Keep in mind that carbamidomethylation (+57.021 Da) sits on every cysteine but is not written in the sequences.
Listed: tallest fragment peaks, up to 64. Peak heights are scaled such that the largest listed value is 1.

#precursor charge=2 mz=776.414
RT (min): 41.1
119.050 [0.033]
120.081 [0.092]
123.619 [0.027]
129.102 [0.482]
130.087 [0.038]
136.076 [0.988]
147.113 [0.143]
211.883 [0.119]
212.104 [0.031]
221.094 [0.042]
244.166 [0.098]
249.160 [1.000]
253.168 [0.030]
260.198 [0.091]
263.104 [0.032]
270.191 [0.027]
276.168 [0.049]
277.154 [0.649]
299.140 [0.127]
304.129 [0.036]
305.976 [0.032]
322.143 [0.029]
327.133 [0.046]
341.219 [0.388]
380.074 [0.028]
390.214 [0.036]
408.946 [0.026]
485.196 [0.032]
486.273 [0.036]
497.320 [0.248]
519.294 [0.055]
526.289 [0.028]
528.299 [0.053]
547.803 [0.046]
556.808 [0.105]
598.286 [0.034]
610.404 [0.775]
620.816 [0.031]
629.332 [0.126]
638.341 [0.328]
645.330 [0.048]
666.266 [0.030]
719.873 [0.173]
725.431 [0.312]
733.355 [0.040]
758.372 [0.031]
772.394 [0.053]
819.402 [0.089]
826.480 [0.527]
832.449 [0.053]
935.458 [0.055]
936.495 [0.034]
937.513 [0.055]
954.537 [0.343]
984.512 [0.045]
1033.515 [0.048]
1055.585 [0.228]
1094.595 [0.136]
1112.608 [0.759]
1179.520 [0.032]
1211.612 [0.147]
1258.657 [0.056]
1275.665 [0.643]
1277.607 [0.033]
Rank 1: IYYGTQTDIRPPK (prob. 0.99)
Chemical formula: C71H110N18O21
Calculated mass: 1550.8093 Da
Share of listed intensity explained: 87%
Bonds covered: 12 of 12
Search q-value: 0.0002
Protein match: GTPase Der (der, Q182W6)
Organism: Clostridioides difficile
Order not shown by the fragments: none
Peaks accounted for: 129.102 is y(1)-H2O, 130.087 is y(1)-NH3, 136.076 is immonium Y, 147.113 is y(1), 221.094 is internal-YG, 244.166 is y(2), 249.160 is a(2), 270.191 is internal-IR, 277.154 is b(2), 299.140 is internal-YY-CO, 327.133 is internal-YY, 341.219 is y(3), 497.320 is y(4), 519.294 is y(9)-H2O^2, 528.299 is y(9)^2, 547.803 is y(10)-H2O^2, 556.808 is y(10)^2, 598.286 is b(5), 610.404 is y(5), 629.332 is y(11)-H2O^2, 638.341 is y(11)^2, 719.873 is y(12)^2, 725.431 is y(6), 826.480 is y(7), 937.513 is y(8)-NH3, 954.537 is y(8), 1055.585 is y(9), 1094.595 is y(10)-H2O, 1112.608 is y(10), 1211.612 is b(10), 1258.657 is y(11)-NH3, 1275.665 is y(11)

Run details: Sample: Clostridioides difficile 630. Conditions of this sample: strain: 630; material: spores; extract: total spore proteins, urea 8 M. Protein cleavage by trypsin. The instrument was Q Exactive HF, and the fragmentation method was HCD.